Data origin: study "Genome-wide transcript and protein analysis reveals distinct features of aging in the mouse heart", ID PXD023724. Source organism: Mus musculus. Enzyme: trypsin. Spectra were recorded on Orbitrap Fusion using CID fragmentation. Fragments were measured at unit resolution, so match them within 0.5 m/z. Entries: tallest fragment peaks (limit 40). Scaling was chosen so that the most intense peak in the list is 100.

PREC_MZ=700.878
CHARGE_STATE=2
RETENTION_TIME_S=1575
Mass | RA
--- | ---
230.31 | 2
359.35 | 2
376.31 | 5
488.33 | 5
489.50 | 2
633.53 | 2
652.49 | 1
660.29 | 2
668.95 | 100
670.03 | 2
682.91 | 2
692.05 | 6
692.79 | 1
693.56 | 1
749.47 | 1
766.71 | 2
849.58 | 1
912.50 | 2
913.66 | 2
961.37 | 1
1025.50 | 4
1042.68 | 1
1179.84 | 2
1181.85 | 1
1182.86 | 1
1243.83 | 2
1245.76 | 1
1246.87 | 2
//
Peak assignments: y(1) +K(+229.16) at 376.31, y(2) +I at 489.50, y(3) +Y at 652.49, b(2) +(+229.16)-EE at 488.33, b(5) +M(+15.99)NY at 912.50, b(6) +I at 1025.50, parent-H2O++ at 692.05
Possible sequences:
  (+229.16)-EEM(+15.99)NYIK(+229.16)	99%
Mods: a TMT 6/10/11-plex tag on the N-terminus, oxidation on M3 and a TMT 6/10/11-plex tag on K7
Formula: C56[13C]8H103N11[15N]2O19S
Theoretical neutral mass: 1399.7423 Da
Explained intensity: 16%
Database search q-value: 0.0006
Protein: Myocardial zonula adherens protein (Myzap, Q3UIJ9)
Position in protein: 99-105